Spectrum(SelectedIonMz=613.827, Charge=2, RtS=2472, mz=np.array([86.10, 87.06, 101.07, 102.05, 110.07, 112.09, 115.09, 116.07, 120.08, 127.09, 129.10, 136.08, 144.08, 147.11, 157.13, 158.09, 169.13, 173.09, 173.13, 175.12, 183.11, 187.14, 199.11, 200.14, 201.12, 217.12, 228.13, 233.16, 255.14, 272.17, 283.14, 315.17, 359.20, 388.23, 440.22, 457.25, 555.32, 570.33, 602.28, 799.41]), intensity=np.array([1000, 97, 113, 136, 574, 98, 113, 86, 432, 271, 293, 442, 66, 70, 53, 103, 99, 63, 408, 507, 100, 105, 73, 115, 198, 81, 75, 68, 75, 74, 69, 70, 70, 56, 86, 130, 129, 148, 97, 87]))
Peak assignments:
  175.12 y1
  457.25 y4
  570.33 y5
  799.41 y7
  201.12 b2
  315.17 b3
  158.09 y1-NH3
  440.22 y4-NH3
  183.11 b2-H2O
  173.13 a2
  200.14 int(IN-CO)
  228.13 int(IN)
  86.10 imm L/I
  87.06 imm N
  101.07 imm Q
  112.09 imm R-NH3
Rank 1: SININDLPGQR 0.99
Modified residues: none | Molecular formula: C51H87N17O18 | Calculated monoisotopic mass: 1225.6415 Da | Matched intensity: 48% | Order taken from the database: S1-I2, N5-D6, P8-Q10

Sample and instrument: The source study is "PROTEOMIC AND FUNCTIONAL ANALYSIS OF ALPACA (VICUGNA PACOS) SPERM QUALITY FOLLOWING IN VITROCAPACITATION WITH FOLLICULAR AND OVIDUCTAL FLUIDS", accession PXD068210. The sample material stems from Vicugna pacos. Sample details: material: follicular fluid; time: preovulatory (7-9 mm follicles). Protease for the digest: trypsin. Mass spectrometer Q Exactive, fragmentation HCD.